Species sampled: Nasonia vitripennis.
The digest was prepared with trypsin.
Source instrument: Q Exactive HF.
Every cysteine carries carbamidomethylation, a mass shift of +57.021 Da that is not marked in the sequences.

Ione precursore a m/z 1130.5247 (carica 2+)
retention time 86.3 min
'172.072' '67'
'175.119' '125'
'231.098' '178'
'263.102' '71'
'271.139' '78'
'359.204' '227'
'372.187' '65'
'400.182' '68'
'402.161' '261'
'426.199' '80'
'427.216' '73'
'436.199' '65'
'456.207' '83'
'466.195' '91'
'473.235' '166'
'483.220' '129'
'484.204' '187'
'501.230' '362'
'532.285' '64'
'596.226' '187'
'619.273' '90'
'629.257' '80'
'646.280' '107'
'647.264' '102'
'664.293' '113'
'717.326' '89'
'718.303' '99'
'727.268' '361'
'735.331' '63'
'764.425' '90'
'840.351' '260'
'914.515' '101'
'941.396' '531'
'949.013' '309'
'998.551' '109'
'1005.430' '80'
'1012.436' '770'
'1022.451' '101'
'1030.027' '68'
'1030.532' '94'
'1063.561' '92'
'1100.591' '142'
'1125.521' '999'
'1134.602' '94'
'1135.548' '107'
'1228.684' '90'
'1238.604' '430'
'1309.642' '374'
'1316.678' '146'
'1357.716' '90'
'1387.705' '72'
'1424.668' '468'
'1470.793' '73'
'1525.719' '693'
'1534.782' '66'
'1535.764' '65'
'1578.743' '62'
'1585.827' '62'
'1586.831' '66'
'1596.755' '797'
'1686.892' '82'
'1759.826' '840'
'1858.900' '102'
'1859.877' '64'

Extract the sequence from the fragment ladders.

The neutral mass calculated from the precursor m/z 1130.5247 and charge 2+ is 2259.035 Da.

y ladder, read from the C-terminal end, beginning with water plus a proton (19.018):
y1 175.119: +156.101 = R
y3 436.199: +261.080 = maybe C(+57.02) + T, or M(+15.99) + N; order not shown
y4 596.226: +160.027 = C(+57.02)
y5 727.268: +131.042 = M
y6 840.351: +113.083 = L/I
y7 941.396: +101.045 = T
y8 1012.436: +71.040 = A
y9 1125.521: +113.085 = L/I
y10 1238.604: +113.083 = L/I
y11 1309.642: +71.038 = A
y12 1424.668: +115.026 = D
y13 1525.719: +101.051 = T
y14 1596.755: +71.036 = A
y15 1759.826: +163.071 = Y
y16 1858.900: +99.074 = V
Remaining mass between the last y ion and MH+: 401.14 = a stretch that the mass alone does not identify

Start at 1.007 (a proton) and follow the b series from the N-terminus:
b2 231.098: +230.091 = maybe E + T, or M + V; order not shown
b4 402.161: +171.063 = maybe G + N; order not shown
b5 501.230: +99.069 = V
b6 664.293: +163.063 = Y
b7 735.331: +71.038 = A
b(n) 1022.451: +287.120 = maybe T + W; order not shown

Combined: <230.091><171.063>VYATDALLATLMC<261.080>R. These steps give only the mass of each gap. L stands for leucine or isoleucine, which have the same mass.

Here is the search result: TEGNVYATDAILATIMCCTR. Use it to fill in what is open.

TE accounts for the 230.091 gap (calc. 230.090).
GN accounts for the 171.063 gap (calc. 171.064).
C[Carbamidomethyl]T accounts for the 261.080 gap (calc. 261.078).
The peptide's calculated mass is 2259.033 Da.

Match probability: 99%
Fragment assignments: 1125.521: y9, 1759.826: y15, 1596.755: y14, 1012.436: y8, 1525.719: y13, 941.396: y7, 1424.668: y12, 1238.604: y10, 1309.642: y11, 501.230: b5, 727.268: y5, 402.161: b4, 840.351: y6, 596.226: y4, 484.204: b5-NH3, 231.098: b2, 473.235: a5, 483.220: b5-H2O, 175.119: y1, 664.293: b6, 646.280: b6-H2O, 647.264: b6-NH3, 1858.900: y16, 1022.451: b10, 718.303: b7-NH3, 717.326: b7-H2O, 271.139: internal GNV, 400.182: internal EGNV, 172.072: internal GN, 436.199: y3, 735.331: b7, 1578.743: y14-H2O